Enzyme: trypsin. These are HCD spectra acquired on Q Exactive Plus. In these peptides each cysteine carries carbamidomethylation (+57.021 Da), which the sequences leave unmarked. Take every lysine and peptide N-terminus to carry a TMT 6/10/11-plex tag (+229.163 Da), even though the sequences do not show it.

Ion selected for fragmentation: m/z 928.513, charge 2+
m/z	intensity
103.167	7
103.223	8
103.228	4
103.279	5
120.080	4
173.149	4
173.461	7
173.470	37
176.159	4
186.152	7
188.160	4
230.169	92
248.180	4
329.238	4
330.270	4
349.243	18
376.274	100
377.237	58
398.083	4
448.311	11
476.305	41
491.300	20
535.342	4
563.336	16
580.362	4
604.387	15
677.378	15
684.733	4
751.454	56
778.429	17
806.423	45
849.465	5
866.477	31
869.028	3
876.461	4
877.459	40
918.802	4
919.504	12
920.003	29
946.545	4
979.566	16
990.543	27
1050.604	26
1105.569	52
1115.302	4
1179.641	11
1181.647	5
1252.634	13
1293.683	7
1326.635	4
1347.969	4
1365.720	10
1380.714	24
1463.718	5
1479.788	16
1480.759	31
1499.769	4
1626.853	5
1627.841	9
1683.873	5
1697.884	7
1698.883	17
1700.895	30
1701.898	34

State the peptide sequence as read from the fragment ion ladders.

Charge 2+ and m/z 928.513 put the neutral mass of the precursor at 1855.011 Da.

Start at 19.018 (water plus a proton) and follow the y series from the C-terminus:
y1 376.274: +357.256 = K(+229.16)
y2 491.300: +115.026 = D
y3 604.387: +113.087 = L/I
y4 751.454: +147.067 = F
y5 866.477: +115.023 = D
y6 979.566: +113.089 = L/I
y7 1050.604: +71.038 = A
y8 1179.641: +129.037 = E
y9 1293.683: +114.042 = N
y10 1380.714: +87.031 = S
y11 1479.788: +99.074 = V
Last y -> MH+ (whole peptide): 376.23 = F with the terminal +229.16

b series, read from the N-terminus, beginning at a proton (1.007):
b1 377.237: +376.230 = F with the terminal +229.16
b2 476.305: +99.068 = V
b3 563.336: +87.031 = S
b4 677.378: +114.042 = N
b5 806.423: +129.045 = E
b6 877.459: +71.036 = A
b7 990.543: +113.084 = L/I
b8 1105.569: +115.026 = D
b9 1252.634: +147.065 = F
b10 1365.720: +113.086 = L/I
b11 1480.759: +115.039 = D
Step from the final b ion to the whole peptide (MH+ - H2O): 357.25 = K(+229.16)

FVSNEAIDFLDK matches; calculated mass 1855.013 Da. These steps cannot tell L from I.

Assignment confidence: 0.99
Marked peaks:
120.080  imm F
230.169  intact tag
349.243  a1
376.274  y1
377.237  b1
448.311  a2
476.305  b2
491.300  y2
535.342  a3
563.336  b3
604.387  y3
677.378  b4
751.454  y4
778.429  a5
806.423  b5
849.465  a6
866.477  y5
877.459  b6
919.504  parent-H2O^2+
920.003  parent-NH3^2+
979.566  y6
990.543  b7
1050.604  y7
1105.569  b8
1179.641  y8
1252.634  b9
1293.683  y9
1365.720  b10
1380.714  y10
1463.718  b11-NH3
1479.788  y11
1480.759  b11